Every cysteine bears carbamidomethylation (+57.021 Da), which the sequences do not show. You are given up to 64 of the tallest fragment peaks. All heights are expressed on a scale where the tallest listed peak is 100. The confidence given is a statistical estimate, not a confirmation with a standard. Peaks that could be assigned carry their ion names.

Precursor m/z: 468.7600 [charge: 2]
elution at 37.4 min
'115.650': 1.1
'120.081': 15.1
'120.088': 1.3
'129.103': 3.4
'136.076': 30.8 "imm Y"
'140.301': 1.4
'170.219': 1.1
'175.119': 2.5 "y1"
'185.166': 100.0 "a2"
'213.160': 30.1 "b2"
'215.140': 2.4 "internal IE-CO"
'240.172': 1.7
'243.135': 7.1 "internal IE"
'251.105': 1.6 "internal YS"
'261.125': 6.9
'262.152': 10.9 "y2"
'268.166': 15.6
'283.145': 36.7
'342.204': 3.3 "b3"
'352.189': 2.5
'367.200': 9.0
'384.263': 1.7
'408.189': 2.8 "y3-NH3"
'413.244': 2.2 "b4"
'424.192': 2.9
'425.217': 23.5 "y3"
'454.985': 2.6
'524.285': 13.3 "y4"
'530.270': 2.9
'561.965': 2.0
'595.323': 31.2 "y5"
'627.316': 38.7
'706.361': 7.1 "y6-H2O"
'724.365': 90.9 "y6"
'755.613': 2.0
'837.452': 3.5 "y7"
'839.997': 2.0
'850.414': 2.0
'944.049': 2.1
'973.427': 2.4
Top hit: VIEAVYSR
Confidence: secure, 99%
Runners-up: none found
Elemental formula: C42H69N11O13; Calculated monoisotopic mass: 935.5076 Da; Error: -2.3 ppm; From protein: Protein phosphatase 1B (PPM1B, O75688); Precursor neutral mass: 935.505 Da; Order not shown by the fragments: none

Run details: Derived from Homo sapiens. Method used for fragmentation: HCD.